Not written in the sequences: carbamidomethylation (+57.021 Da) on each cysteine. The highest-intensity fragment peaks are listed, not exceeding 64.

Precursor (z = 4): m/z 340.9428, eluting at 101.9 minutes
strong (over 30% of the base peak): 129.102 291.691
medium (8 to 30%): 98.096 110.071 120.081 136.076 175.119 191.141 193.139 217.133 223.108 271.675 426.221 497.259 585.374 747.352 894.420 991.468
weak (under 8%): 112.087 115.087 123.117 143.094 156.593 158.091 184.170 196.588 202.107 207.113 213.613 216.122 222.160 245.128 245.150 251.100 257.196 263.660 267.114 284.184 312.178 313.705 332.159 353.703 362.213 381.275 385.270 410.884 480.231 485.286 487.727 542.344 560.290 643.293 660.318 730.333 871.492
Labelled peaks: 110.071 Imm-H; 112.087 Imm-R-NH3; 120.081 Imm-F; 136.076 Imm-Y; 156.593 y2²⁺; 158.091 y1-NH3; 175.119 y1; 213.613 y3²⁺; 312.178 y2; 332.159 int PFS; 426.221 y3; 480.231 y4-NH3; 487.727 y8-NH3²⁺; 497.259 y4; 560.290 y9²⁺; 643.293 y5-NH3; 660.318 y5; 730.333 y6-NH3; 747.352 y6; 894.420 y7; 991.468 y8
Possible sequences:
1. IKKPFSYANHR | firm
Calculated monoisotopic mass: 1359.7412 Da | Precursor mass error: +0.7 ppm | Bond coverage: 9 of 10 | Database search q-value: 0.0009 | Residues whose order the peaks leave open: I1-K2

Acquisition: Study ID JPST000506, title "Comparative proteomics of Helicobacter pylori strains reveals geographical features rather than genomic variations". Sample details: organism: Helicobacter pylori. Protease: trypsin.